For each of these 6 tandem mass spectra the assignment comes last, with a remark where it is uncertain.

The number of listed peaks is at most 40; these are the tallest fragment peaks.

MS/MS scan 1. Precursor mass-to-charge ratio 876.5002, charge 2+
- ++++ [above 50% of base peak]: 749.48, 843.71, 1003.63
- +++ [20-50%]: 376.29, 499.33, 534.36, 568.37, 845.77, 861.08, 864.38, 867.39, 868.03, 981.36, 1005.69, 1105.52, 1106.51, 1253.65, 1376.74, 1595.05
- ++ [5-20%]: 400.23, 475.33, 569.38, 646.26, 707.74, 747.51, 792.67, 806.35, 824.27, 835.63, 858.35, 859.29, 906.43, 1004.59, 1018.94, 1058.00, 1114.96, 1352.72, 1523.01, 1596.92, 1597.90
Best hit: no peptide assigned

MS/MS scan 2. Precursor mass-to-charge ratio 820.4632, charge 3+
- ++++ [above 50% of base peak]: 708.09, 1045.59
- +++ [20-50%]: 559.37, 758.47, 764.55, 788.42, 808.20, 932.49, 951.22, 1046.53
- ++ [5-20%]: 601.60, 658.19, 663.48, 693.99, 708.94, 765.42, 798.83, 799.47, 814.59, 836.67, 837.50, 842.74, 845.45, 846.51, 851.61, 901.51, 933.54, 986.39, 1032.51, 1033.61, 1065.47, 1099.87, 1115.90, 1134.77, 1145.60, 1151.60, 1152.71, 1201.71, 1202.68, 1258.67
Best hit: [TMT6plex]-EQEEVSRLIDELQTAIK[TMT6plex]
Probability: 0.45
Fragment matches:
- 764.55: y11++
- 814.59: parent-H2O+++
- 799.47: y12-H2O++

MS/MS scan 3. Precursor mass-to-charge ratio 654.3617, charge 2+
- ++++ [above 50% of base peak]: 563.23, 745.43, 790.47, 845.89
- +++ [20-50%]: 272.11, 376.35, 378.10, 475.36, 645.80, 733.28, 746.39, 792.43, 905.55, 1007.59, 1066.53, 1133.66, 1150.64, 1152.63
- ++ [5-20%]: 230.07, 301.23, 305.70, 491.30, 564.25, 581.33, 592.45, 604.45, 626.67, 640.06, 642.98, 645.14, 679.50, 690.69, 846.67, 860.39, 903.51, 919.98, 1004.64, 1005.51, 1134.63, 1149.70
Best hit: [TMT6plex]-AFDTQLVER
Probability: 0.95
Fragment matches:
- 563.23: b3+
- 745.43: y6+
- 746.39: y6+ isotope
- 1007.59: y8+
- 792.43: b5+
- 1133.66: b8+
- 905.55: b6+
- 860.39: y7+
- 1004.64: b7+
- 301.23: b1+
- 564.25: b3+ isotope
- 1005.51: b7+ isotope
- 1134.63: b8+ isotope

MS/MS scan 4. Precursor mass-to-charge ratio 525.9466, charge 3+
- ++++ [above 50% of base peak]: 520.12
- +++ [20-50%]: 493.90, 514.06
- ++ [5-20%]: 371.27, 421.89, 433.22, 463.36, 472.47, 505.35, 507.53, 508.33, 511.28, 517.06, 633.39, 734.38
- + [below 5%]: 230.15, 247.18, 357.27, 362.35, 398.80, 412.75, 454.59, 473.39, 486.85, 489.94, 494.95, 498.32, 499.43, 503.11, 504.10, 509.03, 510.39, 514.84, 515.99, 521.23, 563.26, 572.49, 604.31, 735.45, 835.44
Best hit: unknown

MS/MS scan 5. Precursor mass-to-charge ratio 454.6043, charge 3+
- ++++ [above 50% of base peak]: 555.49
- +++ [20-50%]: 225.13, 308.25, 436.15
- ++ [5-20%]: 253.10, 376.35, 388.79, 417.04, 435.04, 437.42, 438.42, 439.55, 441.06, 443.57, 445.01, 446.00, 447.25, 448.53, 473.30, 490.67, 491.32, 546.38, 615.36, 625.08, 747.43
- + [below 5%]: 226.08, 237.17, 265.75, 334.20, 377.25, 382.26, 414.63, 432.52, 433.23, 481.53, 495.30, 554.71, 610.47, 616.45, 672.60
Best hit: no reliable match

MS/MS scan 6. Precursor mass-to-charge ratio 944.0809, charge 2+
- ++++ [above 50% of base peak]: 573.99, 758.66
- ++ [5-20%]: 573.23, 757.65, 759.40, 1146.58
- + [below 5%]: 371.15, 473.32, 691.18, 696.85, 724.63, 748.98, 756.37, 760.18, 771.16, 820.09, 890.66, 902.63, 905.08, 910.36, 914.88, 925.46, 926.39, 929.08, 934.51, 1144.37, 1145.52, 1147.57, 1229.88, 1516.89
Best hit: unknown

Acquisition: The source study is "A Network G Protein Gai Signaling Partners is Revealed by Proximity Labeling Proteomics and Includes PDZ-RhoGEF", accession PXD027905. Material from Homo sapiens was analysed. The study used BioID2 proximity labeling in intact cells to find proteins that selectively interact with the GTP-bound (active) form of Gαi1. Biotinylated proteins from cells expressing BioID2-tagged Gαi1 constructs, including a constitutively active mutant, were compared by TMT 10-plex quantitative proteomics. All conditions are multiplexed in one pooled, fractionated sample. The digest was prepared with trypsin. The measurements used Orbitrap Fusion as the mass spectrometer and CID for fragmentation. Fragment m/z values are accurate only to about 0.5.